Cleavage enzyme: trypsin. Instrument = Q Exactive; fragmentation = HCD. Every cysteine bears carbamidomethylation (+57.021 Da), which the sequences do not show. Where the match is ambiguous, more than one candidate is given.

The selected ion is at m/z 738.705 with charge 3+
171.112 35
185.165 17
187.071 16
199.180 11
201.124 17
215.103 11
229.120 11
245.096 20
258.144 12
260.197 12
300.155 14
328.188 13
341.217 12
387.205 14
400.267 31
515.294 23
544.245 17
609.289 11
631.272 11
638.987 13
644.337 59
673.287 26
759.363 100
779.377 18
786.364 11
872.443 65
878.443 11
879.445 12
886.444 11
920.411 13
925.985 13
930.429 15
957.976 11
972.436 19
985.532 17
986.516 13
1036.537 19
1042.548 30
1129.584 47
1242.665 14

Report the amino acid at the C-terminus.
That is lysine (K).

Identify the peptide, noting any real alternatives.
* LGEPM[+15.9949]GLEELSGLIDEDRPK [very strong, 99%]

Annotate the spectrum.
b2 at 171.11, int GE at 187.07, int LS at 201.12, int ID at 229.12, int PM[+15.9949] at 245.10, int LSG at 258.14, b3 at 300.16, y3 at 400.27, y4 at 515.29, b5 at 544.25, y17+++ at 638.99, y5 at 644.34, int PM[+15.9949]GLEE at 673.29, y6 at 759.36, y7 at 872.44, y17++ at 957.98, b9 at 972.44, y8 at 985.53, y9 at 1042.55, y10 at 1129.58, y11 at 1242.67